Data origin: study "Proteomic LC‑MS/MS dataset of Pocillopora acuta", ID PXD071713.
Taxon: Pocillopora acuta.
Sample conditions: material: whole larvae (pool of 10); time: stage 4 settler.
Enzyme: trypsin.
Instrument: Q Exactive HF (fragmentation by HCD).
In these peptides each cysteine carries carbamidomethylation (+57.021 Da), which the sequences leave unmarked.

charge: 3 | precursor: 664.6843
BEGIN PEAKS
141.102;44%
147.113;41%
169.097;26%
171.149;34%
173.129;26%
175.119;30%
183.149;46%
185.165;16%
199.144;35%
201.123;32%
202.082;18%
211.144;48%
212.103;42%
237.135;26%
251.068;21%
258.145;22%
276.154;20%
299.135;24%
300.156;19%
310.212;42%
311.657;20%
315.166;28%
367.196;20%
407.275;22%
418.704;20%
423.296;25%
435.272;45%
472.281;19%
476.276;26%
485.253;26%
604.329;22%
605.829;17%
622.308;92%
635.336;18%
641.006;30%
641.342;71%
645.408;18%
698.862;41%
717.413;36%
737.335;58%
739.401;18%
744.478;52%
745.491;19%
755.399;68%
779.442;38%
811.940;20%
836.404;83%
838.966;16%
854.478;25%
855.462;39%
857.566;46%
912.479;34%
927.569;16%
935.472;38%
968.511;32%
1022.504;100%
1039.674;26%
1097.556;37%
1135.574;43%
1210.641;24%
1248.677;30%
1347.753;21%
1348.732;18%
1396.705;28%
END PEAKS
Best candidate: APNSLLDALENHLQSLEK
ID confidence: 99%
Molecular formula: C86H142N24O30
Theoretical neutral mass: 1991.0324 Da
Error: -0.7 ppm
Matched intensity: 36%
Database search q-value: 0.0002
Observed mass: 1991.031 Da
Fragment assignments: y1 (147.113); y2 (276.154); y4 (476.276); y5 (604.329); y6 (717.413); y7 (854.478); y8 (968.511); y9 (1097.556); y10 (1210.641); y10++ (605.829); y11++ (641.342); y12 (1396.705); y12++ (698.862); y13++ (755.399); y14++ (811.940); y15++ (855.462); y16++ (912.479); y17+++ (641.006); b2 (169.097); y2-H2O (258.145); a2 (141.102); internal PNS (299.135); internal LDA (300.156); internal NSL (315.166)